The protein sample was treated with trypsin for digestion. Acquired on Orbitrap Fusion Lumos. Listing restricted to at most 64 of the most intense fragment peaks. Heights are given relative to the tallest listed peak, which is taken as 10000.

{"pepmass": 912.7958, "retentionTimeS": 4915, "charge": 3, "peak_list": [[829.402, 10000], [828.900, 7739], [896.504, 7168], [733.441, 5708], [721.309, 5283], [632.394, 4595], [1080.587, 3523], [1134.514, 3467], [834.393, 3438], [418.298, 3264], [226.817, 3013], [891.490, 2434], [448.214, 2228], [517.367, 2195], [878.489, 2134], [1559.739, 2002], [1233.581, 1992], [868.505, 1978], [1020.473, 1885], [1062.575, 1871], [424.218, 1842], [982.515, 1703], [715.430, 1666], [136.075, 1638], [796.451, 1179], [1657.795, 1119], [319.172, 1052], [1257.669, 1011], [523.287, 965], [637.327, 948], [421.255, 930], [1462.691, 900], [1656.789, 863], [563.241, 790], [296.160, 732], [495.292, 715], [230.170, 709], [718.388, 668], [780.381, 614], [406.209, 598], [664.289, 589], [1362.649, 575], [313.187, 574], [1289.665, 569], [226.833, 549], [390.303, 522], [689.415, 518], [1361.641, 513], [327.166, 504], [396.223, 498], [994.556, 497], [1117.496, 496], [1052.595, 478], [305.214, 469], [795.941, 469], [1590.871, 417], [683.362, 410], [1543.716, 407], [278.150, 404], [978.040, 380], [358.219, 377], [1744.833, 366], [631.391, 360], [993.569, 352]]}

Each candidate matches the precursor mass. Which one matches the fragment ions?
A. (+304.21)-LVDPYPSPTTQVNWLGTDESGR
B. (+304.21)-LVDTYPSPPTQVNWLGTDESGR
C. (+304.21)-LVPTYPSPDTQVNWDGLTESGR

The peptide is (+304.21)-LVDTYPSPPTQVNWLGTDESGR (B).

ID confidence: very strong
Fragment annotation: y3 319.172 | y4 448.214 | y5 563.241 | y6 664.289 | y7 721.309 | y8 834.393 | y9 1020.473 | y10 1134.514 | y11 1233.581 | y12 1361.641 | y13 1462.691 | y14 1559.739 | y14 2+ 780.381 | y15 1656.789 | y15 2+ 828.900 | b1 418.298 | b2 517.367 | b3 632.394 | b4 733.441 | b5 896.504 | b7 1080.587 | y10-NH3 1117.496 | b4-H2O 715.430 | b5-H2O 878.489 | b7-H2O 1062.575 | a1 390.303 | a5 868.505 | a7 1052.595 | PPT-H2O internal 278.150 | PPT internal 296.160 | PTQ internal 327.166 | PPTQ internal 424.218 | PPTQV internal 523.287 | PPTQVN internal 637.327 | immonium Y 136.075 | intact tag 305.214 | y15 2+ isotope 829.402 | y12 isotope 1362.649 | y15 isotope 1657.795